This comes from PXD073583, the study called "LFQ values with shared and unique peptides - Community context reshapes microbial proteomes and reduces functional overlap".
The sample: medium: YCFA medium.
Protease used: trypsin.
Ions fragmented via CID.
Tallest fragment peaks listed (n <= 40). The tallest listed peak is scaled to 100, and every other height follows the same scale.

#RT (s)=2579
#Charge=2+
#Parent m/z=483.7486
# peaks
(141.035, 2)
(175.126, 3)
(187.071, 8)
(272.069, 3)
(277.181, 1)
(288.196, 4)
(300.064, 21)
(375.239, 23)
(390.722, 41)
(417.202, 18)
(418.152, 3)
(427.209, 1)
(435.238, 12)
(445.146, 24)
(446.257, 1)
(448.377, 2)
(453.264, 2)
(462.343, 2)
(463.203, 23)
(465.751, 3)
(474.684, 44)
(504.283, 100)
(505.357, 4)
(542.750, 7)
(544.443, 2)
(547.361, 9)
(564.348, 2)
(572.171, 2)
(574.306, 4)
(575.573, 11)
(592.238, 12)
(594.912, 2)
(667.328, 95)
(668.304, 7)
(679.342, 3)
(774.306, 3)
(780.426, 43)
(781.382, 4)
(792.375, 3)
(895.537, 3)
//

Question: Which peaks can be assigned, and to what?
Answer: 175.126 -> y1 +R, 288.196 -> y2 +L, 375.239 -> y3 +S, 504.283 -> y4 +E, 667.328 -> y5 +Y, 780.426 -> y6 +L, 390.722 -> y6²⁺, 187.071 -> b2 +AD, 463.203 -> b4 +LY, 792.375 -> b7 +ESL

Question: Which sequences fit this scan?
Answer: {"ADLYESLR": "very strong, 99%"}

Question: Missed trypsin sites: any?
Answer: Missed sites: 0.

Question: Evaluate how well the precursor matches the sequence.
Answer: theoretical_mz=483.7482; error=+0.9 ppm.